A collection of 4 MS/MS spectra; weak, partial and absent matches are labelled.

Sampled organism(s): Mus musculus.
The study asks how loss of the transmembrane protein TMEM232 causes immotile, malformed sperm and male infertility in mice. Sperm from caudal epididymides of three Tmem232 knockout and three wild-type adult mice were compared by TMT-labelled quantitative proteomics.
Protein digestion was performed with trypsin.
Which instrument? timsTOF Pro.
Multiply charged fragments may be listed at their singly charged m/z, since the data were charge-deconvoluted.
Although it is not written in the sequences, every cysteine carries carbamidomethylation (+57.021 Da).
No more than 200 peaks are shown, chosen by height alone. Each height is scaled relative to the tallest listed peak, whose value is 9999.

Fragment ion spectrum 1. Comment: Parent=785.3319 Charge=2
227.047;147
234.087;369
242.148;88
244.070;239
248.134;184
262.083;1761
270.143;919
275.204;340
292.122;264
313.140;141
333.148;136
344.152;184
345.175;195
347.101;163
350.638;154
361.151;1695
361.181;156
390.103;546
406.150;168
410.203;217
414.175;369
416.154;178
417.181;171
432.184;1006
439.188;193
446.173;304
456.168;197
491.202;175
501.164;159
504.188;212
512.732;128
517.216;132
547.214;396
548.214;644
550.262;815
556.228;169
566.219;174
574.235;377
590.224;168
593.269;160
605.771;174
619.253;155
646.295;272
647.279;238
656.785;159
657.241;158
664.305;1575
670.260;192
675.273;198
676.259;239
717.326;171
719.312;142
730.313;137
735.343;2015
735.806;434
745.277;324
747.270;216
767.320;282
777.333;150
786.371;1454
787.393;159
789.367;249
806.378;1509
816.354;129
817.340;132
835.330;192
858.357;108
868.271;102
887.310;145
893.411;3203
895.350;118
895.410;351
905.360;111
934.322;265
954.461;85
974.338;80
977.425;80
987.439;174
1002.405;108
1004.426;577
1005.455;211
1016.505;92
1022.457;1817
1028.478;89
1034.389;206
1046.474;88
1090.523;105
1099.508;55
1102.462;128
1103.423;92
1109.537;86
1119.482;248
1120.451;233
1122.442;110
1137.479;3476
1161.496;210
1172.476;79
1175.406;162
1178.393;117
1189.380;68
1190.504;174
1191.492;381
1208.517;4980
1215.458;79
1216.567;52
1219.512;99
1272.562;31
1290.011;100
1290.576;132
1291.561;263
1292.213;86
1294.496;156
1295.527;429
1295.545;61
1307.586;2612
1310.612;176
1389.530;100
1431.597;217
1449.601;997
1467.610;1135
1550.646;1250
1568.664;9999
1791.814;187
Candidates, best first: no reliable match

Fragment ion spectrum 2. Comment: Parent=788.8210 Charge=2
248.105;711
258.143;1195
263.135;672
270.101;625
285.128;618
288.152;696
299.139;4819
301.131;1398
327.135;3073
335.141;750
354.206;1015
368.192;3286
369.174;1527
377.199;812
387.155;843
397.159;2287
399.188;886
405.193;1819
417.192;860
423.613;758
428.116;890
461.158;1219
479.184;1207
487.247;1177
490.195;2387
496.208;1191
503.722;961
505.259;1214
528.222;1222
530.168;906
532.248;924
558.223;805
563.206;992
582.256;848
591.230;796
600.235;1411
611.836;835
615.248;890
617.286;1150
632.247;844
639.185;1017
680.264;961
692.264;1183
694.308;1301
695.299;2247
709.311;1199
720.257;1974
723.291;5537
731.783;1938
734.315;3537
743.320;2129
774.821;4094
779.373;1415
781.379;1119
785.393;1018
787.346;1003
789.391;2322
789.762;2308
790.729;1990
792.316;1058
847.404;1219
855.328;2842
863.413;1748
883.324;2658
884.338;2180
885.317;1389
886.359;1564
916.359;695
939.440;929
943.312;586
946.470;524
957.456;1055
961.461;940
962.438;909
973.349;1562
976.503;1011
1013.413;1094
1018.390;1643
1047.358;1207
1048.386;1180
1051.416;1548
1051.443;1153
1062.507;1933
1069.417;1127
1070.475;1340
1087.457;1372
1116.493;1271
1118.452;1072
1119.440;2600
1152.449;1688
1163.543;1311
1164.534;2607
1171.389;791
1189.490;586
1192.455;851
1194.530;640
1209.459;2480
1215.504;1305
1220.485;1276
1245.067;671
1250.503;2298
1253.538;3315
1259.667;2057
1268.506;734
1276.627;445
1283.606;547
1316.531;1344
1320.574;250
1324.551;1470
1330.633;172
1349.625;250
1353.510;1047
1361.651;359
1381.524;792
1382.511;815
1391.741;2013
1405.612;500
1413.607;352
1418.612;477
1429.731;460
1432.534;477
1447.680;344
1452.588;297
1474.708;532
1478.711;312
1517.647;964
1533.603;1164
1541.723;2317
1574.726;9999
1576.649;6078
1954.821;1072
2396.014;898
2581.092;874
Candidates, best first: unknown

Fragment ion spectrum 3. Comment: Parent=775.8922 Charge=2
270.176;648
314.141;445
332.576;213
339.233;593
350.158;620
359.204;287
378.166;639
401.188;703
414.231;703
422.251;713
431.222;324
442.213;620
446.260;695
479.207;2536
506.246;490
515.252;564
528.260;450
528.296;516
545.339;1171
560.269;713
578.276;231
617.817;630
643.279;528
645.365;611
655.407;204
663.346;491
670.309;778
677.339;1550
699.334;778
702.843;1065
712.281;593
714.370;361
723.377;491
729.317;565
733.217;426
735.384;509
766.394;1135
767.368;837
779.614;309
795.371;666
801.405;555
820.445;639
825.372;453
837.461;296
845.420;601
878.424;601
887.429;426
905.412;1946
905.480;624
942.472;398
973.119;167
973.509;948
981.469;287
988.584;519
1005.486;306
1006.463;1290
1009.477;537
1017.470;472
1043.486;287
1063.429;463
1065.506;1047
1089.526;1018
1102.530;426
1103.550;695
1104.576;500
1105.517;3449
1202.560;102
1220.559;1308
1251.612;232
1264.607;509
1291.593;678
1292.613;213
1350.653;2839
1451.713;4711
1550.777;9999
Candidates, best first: unidentified

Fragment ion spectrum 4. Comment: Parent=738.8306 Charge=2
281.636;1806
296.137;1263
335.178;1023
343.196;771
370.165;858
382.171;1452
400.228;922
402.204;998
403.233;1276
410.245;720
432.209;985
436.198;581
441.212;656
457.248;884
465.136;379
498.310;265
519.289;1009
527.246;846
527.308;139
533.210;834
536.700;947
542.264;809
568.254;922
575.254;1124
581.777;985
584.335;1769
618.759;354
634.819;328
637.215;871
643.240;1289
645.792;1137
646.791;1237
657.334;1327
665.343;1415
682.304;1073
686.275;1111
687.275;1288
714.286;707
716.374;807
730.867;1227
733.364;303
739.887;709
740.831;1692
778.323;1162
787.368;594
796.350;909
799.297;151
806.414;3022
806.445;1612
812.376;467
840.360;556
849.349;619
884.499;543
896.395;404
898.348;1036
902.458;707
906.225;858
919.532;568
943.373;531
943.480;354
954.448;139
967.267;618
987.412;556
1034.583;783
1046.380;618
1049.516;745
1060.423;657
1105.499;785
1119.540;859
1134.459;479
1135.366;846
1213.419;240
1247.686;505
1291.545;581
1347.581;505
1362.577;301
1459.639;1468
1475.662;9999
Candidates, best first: unassigned